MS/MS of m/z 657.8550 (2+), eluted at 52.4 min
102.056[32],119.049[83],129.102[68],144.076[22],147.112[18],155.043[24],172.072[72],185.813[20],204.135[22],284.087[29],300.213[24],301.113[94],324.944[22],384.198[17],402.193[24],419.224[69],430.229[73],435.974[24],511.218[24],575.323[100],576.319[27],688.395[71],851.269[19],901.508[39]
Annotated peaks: 147.112 is y1 +K | 419.224 is y4 +SNA | 575.323 is y6 +GV | 688.395 is y7 +I | 901.508 is y9 +NV | 172.072 is b2 +NG | 301.113 is b3 +E | 129.102 is y1-H2O | 402.193 is y4-NH3 | 155.043 is b2-NH3 | 284.087 is b3-NH3 | 511.218 is b5-NH3 | 144.076 is a2 | 102.056 is imm(E)
Candidates:
  NGELNVIGVSNAK [high]
Theoretical neutral mass: 1313.6939 Da; Intensity explained: 68%; Backbone bonds with an ion: 7 of 12; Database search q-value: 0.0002; Source protein: Cell division protein FtsA (ftsA, A0A0H2UR24); Taxon: Streptococcus pneumoniae; Order taken from the database: N1-G2, N5-V6, G8-V9, S10-A12

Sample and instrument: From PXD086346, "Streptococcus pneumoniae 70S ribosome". The sample comes from Streptococcus pneumoniae TIGR4. Sample conditions: strain: TIGR4; material: purified 70S ribosome; genotype: wild type; extract: in-gel trypsin digest, three gel slices. Digestion enzyme: trypsin. For these measurements the instrument was Q Exactive HF.